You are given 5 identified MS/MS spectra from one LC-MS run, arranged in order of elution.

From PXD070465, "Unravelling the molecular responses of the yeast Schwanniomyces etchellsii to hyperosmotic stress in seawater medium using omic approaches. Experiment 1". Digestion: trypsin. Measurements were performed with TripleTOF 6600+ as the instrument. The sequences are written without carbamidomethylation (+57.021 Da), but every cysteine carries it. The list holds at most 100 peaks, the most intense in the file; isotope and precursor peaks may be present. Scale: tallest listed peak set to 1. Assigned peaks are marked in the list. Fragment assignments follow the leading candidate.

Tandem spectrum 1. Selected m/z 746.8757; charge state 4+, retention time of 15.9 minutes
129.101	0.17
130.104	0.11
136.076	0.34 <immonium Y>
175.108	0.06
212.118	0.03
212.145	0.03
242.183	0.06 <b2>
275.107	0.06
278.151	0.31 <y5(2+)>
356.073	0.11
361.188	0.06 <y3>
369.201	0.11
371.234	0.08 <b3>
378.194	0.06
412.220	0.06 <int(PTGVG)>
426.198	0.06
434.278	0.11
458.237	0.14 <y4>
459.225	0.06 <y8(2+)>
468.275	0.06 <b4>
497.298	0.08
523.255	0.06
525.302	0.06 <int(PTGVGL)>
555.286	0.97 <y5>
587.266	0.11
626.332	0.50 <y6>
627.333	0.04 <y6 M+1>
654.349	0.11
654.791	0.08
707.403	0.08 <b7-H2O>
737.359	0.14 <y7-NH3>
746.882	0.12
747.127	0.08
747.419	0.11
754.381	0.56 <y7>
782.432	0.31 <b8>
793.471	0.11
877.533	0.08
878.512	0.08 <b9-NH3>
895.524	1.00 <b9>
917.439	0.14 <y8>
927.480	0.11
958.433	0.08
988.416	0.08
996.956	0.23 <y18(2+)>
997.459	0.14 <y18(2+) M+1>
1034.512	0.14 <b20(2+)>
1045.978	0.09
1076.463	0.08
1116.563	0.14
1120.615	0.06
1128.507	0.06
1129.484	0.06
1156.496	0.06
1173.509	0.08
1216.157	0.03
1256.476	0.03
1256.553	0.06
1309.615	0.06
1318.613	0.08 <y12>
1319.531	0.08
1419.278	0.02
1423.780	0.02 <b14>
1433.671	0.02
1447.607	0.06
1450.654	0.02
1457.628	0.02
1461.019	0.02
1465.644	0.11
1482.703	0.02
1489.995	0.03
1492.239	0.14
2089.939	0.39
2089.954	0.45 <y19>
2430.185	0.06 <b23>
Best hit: LKEPTGVGLPPNGYDKGENTYQAPPADR, very high

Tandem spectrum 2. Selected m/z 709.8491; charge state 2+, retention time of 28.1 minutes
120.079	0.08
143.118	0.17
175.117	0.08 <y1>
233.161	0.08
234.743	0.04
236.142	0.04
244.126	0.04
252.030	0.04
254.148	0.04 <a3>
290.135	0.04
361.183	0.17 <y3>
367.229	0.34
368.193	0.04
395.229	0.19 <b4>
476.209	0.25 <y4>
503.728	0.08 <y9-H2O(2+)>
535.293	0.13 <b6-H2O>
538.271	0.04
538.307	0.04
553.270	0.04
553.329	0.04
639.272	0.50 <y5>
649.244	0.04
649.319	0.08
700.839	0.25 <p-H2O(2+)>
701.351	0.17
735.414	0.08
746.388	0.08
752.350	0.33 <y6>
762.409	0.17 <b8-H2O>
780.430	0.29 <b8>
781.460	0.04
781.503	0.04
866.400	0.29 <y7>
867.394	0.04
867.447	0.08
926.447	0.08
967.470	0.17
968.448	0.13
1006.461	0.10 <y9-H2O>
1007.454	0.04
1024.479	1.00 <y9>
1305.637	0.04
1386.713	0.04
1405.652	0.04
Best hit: [-17.0265]-QLGLGTNIYDADR, very high

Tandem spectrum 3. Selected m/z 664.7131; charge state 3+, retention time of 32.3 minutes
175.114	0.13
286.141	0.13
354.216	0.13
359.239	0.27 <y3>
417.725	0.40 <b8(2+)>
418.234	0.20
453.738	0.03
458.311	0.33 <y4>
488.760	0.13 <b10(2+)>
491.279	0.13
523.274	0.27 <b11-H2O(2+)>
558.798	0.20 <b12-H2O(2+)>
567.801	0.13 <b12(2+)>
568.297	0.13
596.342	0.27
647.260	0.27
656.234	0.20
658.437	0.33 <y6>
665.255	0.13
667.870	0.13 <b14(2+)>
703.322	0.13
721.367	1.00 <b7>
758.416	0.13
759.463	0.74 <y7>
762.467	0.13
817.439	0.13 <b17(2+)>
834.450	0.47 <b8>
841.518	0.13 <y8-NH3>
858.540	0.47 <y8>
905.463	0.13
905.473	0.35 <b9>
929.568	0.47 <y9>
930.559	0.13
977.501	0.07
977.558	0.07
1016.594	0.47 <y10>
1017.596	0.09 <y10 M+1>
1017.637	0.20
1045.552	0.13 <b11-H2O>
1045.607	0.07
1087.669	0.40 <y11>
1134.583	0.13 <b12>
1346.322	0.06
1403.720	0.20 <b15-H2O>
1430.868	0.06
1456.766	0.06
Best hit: RYATASAIAASAVTSLVLAR, very high

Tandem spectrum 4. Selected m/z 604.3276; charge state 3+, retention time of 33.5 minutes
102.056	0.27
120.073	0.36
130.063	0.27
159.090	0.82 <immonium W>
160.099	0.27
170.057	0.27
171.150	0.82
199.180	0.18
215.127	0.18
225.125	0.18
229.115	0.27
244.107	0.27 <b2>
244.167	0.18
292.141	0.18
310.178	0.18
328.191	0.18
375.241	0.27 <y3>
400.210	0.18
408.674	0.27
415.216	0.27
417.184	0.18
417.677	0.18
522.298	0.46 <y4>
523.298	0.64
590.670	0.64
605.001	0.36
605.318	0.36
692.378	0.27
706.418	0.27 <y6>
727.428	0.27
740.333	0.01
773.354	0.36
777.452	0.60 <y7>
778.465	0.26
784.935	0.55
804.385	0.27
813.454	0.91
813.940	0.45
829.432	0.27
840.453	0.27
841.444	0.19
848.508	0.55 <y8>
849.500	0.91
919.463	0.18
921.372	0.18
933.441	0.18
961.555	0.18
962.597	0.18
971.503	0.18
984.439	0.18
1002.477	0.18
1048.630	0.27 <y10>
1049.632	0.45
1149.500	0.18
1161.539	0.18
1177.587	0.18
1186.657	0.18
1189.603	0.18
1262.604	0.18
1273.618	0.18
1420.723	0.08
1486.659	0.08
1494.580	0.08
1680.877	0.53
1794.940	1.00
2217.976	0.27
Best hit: WGDAPVHSIAAALFLSR, high

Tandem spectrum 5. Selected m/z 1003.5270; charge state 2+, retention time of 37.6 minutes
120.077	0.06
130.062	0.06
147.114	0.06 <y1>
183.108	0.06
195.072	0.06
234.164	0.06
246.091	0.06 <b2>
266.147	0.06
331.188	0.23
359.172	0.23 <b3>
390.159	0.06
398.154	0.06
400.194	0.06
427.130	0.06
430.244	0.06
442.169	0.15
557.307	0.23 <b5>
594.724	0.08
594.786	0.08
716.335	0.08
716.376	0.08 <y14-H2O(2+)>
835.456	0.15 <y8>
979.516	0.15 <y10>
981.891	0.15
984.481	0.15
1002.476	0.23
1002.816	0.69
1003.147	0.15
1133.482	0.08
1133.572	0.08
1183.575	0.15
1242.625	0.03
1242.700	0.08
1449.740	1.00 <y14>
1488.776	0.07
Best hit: NMIVVPEMIGSVVGVYNGK, high